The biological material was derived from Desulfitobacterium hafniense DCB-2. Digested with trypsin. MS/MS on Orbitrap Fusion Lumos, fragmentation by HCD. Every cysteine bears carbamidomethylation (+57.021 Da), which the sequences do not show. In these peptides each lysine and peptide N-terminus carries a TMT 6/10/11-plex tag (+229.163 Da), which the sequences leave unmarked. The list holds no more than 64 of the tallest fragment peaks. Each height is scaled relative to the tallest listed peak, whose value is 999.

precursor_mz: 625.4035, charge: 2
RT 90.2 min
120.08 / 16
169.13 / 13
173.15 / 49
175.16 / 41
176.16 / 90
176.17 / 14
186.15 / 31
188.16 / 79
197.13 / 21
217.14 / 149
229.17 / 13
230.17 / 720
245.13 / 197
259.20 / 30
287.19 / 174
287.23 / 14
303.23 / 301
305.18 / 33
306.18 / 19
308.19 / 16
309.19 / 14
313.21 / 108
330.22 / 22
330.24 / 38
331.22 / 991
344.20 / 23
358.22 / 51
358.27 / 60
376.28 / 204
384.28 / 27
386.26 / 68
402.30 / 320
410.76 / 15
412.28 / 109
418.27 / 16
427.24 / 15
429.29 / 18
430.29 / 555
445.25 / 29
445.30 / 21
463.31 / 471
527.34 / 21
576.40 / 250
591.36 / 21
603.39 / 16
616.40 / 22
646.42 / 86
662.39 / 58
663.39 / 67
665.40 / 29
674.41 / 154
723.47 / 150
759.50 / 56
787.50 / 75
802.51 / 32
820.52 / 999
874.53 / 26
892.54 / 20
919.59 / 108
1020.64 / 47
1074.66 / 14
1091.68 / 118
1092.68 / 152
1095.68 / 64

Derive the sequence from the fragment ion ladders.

The neutral mass calculated from the precursor m/z 625.4035 and charge 2+ is 1248.792 Da.

With water plus a proton (19.018) as the starting point, the y ladder from the C-terminus reads:
y1 376.28: +357.26 = K(+229.16)
y2 463.31: +87.03 = S
y3 576.40: +113.09 = L/I
y4 723.47: +147.07 = F
y5 820.52: +97.05 = P
y6 919.59: +99.07 = V
The last y ion falls 330.21 short of MH+, which corresponds to T with the terminal +229.16

b-ion ladder, read starting at the N-terminus, from a single proton (1.007):
b1 331.22: +330.21 = T with the terminal +229.16
b2 430.29: +99.07 = V
b3 527.34: +97.05 = P
b4 674.41: +147.07 = F
b5 787.50: +113.09 = L/I
b6 874.53: +87.03 = S
Last b ion to MH+ minus water: 357.26 = K(+229.16)

With a calculated mass of 1248.785 Da, TVPFISK is the matched peptide. The mass differences alone cannot distinguish L from I.

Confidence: 0.99
Fragment ions: 376.28: y1; 463.31: y2; 576.40: y3; 723.47: y4; 820.52: y5; 410.76: y5++; 919.59: y6; 331.22: b1; 430.29: b2; 527.34: b3; 674.41: b4; 787.50: b5; 874.53: b6; 358.27: y1-H2O; 445.30: y2-H2O; 802.51: y5-H2O; 412.28: b2-H2O; 303.23: a1; 402.30: a2; 646.42: a4; 759.50: a5; 616.40: precursor-H2O++; 169.13: int. VP-CO; 197.13: int. VP; 217.14: int. PF-CO; 245.13: int. PF; 344.20: int. VPF; 358.22: int. PFI; 445.25: int. PFIS; 120.08: immonium F; 230.17: intact tag